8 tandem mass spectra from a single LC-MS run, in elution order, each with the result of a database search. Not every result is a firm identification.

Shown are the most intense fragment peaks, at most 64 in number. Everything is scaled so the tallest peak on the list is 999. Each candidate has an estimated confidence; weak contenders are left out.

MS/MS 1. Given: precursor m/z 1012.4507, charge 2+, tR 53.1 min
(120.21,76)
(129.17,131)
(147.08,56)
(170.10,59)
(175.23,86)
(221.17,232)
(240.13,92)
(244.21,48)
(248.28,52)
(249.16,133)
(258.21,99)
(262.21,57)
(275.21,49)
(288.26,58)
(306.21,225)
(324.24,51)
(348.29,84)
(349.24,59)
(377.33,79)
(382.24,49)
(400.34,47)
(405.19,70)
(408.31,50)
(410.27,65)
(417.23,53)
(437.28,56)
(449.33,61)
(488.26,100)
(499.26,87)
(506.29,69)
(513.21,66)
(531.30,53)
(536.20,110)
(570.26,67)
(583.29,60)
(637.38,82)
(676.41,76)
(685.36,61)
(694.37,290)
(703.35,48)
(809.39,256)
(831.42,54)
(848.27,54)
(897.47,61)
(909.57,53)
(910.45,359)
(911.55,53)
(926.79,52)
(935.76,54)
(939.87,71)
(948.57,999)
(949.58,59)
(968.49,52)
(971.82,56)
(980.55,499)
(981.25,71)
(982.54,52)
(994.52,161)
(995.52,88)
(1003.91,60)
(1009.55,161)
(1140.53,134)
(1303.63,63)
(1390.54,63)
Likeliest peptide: TFGAEQSYMVTN(deam)GTSTSNK
Probability: 99%
Annotation: 120.21 F immonium, 129.17 y1-H2O, 147.08 y1, 221.17 a2, 244.21 y2-NH3, 249.16 b2, 288.26 b3-H2O, 306.21 b3, 348.29 y3, 377.33 b4, 449.33 y4, 488.26 b5-H2O, 506.29 b5, 536.20 y5, 637.38 y6, 676.41 y7-H2O, 694.37 y7, 703.35 b7-H2O, 809.39 y8, 910.45 y9, 911.55 y9+i, 1009.55 y10, 1140.53 y11, 1303.63 y12

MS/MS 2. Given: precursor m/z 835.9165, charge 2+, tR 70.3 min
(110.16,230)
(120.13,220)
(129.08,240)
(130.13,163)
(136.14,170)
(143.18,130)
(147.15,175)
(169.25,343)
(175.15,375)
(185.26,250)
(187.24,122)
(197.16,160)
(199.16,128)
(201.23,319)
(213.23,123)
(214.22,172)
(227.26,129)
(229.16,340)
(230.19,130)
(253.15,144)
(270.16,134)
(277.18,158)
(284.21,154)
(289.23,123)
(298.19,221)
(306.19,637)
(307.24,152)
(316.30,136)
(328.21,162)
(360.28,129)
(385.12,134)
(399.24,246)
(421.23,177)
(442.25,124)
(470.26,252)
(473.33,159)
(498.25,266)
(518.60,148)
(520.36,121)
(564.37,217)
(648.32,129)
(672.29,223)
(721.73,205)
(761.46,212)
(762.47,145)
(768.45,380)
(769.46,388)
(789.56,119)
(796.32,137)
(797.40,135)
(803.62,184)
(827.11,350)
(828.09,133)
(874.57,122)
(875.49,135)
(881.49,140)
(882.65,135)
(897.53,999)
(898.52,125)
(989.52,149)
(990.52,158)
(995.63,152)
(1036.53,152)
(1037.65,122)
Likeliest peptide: DLVTDHDIIQVDMR selected as M+1
Probability: 80%
Competing matches: DLVTDHDILQVDMR selected as M+1 (20%)
Annotation, taking the likeliest candidate: 110.16 H immonium, 175.15 y1, 201.23 a2, 229.16 b2, 306.19 y2, 328.21 b3, 421.23 y3, 520.36 y4, 648.32 y5, 761.46 y6, 796.32 b7, 874.57 y7, 881.49 a8, 989.52 y8

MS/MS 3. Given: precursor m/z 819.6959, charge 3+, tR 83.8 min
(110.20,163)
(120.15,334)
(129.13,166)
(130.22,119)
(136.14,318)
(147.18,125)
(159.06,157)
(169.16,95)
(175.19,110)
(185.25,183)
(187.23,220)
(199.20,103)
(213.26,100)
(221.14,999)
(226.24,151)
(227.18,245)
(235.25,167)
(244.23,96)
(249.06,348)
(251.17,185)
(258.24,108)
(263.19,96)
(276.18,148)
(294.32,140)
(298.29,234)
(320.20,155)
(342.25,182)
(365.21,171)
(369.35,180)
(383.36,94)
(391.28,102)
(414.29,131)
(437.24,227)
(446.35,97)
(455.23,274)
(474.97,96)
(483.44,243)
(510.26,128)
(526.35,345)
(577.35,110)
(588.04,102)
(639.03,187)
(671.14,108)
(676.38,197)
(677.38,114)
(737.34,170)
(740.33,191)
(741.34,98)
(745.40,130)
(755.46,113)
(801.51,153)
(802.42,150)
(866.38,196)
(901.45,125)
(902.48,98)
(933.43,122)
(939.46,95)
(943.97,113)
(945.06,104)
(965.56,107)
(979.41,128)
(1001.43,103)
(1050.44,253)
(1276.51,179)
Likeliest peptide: TFAYTN(deam)HTLMPEALEC(cam)WDEK
Probability: 85%
Annotation: 110.20 H immonium, 120.15 F immonium, 129.13 y1-H2O, 136.14 Y immonium, 147.18 y1, 159.06 W immonium, 221.14 a2, 249.06 b2, 276.18 y2, 320.20 b3, 369.35 y5²⁺, 391.28 y3, 455.23 a4, 577.35 y4, 639.03 y10²⁺, 737.34 y5, 740.33 b13²⁺, 866.38 y6, 979.41 y7, 1050.44 y8 or b9, 1276.51 y10

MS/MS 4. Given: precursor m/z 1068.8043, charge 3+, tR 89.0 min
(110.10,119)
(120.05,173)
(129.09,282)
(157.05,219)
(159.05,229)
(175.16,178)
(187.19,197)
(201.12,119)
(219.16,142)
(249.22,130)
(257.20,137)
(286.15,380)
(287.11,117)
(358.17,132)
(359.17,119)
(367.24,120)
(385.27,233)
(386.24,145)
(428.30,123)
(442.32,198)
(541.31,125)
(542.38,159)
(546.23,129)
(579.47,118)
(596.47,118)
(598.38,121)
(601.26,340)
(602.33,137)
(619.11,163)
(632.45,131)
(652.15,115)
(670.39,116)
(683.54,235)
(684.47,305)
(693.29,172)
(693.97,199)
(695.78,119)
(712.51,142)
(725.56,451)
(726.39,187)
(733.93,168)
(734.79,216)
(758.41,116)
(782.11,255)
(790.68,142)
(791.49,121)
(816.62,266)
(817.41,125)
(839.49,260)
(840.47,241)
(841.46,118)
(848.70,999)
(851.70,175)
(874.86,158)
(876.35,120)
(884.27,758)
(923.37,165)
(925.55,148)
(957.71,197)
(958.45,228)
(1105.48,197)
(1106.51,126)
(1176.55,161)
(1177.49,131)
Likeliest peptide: DAEGM(ox)EHHVSQETLDAFLAFTQQHGTSAE selected as M+2
Probability: 80%
Competing matches: DAEGM(ox)EHHVSQ(deam)ETLDAFLAFTQQHGTSAE selected as M+1 (15%)
Annotation, taking the likeliest candidate: 110.10 H immonium, 120.05 F immonium, 159.05 a2, 187.19 b2 or b4²⁺, 201.12 y2-H2O, 219.16 y2, 601.26 y6, 602.33 y6+i, 839.49 b15-H2O²⁺ or y8-H2O, 848.70 b15²⁺, 884.27 b16²⁺, 923.37 b8, 957.71 b17²⁺, 958.45 y9, 1105.48 y10, 1106.51 y10+i, 1176.55 y11, 1177.49 y11+i

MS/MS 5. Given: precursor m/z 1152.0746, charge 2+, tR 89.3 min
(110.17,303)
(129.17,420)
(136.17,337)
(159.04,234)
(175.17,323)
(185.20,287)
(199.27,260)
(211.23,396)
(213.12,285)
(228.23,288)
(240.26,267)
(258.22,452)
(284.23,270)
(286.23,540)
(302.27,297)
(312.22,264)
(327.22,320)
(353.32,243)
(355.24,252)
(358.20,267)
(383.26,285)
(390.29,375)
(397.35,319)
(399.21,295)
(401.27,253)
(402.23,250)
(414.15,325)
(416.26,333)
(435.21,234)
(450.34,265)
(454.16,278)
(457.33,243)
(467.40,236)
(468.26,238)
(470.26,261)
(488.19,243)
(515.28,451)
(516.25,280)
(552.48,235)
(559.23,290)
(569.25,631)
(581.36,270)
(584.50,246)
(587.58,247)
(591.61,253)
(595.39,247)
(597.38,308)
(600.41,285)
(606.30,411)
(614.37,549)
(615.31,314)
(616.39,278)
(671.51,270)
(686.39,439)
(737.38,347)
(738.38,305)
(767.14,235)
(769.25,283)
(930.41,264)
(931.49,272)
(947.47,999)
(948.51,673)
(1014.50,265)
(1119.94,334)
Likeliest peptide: VWDNVSALQQTLPLMSEKNE selected as M+1
Probability: 90%
Annotation: 159.04 W immonium, 258.22 a2, 286.23 b2, 383.26 b3-H2O, 390.29 y3, 401.27 b3, 515.28 b4, 581.36 y10²⁺, 597.38 b5-NH3, 606.30 y5, 614.37 b5, 737.38 y6, 930.41 y8-NH3, 947.47 y8, 948.51 y8+i

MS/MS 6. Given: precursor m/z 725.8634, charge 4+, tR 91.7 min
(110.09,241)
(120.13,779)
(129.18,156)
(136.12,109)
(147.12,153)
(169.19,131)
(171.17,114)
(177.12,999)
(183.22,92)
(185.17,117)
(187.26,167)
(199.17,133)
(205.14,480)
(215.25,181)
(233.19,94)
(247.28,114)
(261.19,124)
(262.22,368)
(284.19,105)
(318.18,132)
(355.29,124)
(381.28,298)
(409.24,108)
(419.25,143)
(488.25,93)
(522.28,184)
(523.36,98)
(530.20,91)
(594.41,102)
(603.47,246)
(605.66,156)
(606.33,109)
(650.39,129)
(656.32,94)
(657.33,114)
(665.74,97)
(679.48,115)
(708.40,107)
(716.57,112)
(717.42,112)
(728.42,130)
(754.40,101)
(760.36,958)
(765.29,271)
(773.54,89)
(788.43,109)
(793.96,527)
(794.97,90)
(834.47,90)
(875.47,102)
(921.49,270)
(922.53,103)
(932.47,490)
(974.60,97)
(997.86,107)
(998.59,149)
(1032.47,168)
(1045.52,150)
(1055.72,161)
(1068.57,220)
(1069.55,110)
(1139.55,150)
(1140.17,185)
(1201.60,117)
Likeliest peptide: GFGFITPADGSK(cam)DVFVHFSAIQGNGFK
Probability: 65%
Competing matches: GFGFITPADGSKDVFVH(cam)FSAIQGNGFK (5%)
Annotation, taking the likeliest candidate: 110.09 H immonium, 120.13 F immonium, 147.12 y1, 177.12 a2, 205.14 b2, 233.19 y4²⁺, 262.22 b3, 409.24 b4, 522.28 y5 or b5, 603.47 y11²⁺, 650.39 y6, 716.57 b14-H2O²⁺, 760.36 y21³⁺, 793.96 y22³⁺ or b22³⁺, 834.47 y8, 921.49 y9, 922.53 y9+i, 1032.47 b11-H2O, 1055.72 y19²⁺, 1068.57 y10, 1139.55 y21²⁺

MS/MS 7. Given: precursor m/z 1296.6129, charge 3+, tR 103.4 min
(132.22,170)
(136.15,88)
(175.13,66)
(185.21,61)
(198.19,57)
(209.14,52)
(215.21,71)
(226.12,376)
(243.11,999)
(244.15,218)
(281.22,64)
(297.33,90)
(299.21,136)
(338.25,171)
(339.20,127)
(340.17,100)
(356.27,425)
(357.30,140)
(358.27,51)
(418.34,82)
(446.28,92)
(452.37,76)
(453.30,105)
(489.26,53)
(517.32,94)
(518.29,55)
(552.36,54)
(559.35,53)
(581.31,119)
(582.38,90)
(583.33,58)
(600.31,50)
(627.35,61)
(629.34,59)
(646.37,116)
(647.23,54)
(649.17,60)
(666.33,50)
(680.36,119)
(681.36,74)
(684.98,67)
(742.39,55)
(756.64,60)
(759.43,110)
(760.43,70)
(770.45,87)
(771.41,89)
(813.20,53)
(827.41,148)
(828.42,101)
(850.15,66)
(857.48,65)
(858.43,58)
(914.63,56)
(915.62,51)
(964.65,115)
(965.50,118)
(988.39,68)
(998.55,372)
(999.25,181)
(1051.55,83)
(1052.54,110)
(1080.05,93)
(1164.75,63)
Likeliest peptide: NQLPSNFAELNNTGSAAYPAGASTAAGFLSHFVEN(deam)YR
Probability: 75%
Annotation: 136.15 Y immonium, 175.13 y1, 215.21 a2, 226.12 b2-NH3, 243.11 b2, 338.25 y2, 356.27 b3, 357.30 b3+i, 453.30 y3 or b4, 756.64 y13²⁺, 828.42 y6, 914.63 y17²⁺, 965.50 y7, 998.55 y19²⁺, 1052.54 y8, 1080.05 y20²⁺

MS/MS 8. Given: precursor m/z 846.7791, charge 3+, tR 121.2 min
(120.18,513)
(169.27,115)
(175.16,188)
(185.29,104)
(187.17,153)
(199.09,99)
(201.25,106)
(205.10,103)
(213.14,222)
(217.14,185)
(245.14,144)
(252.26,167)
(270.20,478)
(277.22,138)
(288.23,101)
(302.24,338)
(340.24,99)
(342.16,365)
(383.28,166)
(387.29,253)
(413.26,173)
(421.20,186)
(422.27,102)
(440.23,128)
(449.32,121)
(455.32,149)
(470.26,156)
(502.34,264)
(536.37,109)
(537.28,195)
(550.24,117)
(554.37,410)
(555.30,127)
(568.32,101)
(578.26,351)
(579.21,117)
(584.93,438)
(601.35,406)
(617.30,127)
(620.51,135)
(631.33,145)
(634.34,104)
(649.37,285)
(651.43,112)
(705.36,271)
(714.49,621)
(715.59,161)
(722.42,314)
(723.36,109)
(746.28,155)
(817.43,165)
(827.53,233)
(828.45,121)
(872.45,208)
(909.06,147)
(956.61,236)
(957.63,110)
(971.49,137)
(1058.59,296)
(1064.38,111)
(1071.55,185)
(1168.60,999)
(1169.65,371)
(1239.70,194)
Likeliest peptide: (ac)-LNIGNPAPFGFEAPDEILVDVIR
Probability: 80%
Annotation: 120.18 F immonium, 175.16 y1, 270.20 b2, 288.23 y2, 383.28 b3, 387.29 y3, 440.23 b4, 502.34 y4, 536.37 b5-H2O or y9²⁺, 537.28 b5-NH3, 554.37 b5, 555.30 b5+i, 584.93 y10²⁺, 601.35 y5, 620.51 y11²⁺, 634.34 b6-NH3, 651.43 b6, 705.36 b7-NH3, 714.49 y6, 715.59 y6+i, 722.42 b7, 723.36 b7+i, 827.53 y7, 828.45 y7+i, 909.06 y16²⁺, 956.61 y8, 957.63 y8+i, 1071.55 y9, 1168.60 y10, 1169.65 y10+i, 1239.70 y11

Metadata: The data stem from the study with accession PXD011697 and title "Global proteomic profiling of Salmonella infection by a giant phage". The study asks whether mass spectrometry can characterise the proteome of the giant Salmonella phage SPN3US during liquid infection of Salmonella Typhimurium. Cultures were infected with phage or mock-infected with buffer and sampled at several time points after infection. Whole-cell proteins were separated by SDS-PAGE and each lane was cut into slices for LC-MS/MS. Conditions of this sample: organism: Salmonella enterica serovar Typhimurium; material: cells; medium: M9CA medium with glucose. Protease used: trypsin. Spectra were acquired on Orbitrap Fusion Lumos. The fragment scans are low resolution (about ±0.5 m/z).